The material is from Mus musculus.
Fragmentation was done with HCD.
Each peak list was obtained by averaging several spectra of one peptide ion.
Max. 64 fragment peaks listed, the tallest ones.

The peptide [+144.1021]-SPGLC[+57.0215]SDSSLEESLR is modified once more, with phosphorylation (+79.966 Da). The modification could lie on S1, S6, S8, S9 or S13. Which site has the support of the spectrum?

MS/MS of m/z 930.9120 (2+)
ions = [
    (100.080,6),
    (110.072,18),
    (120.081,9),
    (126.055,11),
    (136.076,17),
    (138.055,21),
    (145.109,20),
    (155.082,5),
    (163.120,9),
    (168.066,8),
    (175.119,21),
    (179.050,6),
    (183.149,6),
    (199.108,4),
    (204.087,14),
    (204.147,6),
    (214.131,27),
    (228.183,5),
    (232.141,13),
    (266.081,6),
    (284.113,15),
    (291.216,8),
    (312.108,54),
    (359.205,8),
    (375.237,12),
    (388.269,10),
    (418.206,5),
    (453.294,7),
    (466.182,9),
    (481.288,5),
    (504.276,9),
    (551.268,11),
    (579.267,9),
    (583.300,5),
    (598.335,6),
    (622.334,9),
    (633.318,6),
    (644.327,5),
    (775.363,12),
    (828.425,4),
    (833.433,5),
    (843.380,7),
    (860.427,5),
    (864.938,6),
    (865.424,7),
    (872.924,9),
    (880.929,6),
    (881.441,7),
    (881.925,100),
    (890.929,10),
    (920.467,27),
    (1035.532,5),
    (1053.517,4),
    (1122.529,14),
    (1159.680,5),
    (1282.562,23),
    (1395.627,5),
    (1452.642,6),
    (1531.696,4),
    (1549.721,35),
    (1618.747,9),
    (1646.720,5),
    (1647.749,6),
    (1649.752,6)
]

The site of modification is S1; the peptide is [+144.1021]-S[+79.9663]PGLC[+57.0215]SDSSLEESLR. S1, not S6, is consistent with b1 at 312.108, y11 at 1282.562 and y14 at 1549.721. The ions b1 at 312.108, y8 at 920.467 and y14 at 1549.721 fit S1 and not S8. Modification at S1 explains b1 at 312.108, y8 at 920.467 and y14 at 1549.721; modification at S9 does not.

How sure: 99%
Peaks accounted for:
175.119	y1
375.237	y3
504.276	y4
633.318	y5
833.433	y7
920.467	y8
1122.529	y10
1282.562	y11
1395.627	y12
1452.642	y13
1549.721	y14
775.363	y14++
312.108	b1
466.182	b3
579.267	b4
1531.696	y14-H2O
481.288	b4-H3PO4
843.380	b7-H3PO4
284.113	a1
551.268	a4
881.925	prec-H3PO4++
155.082	int PG
145.109	cleaved tag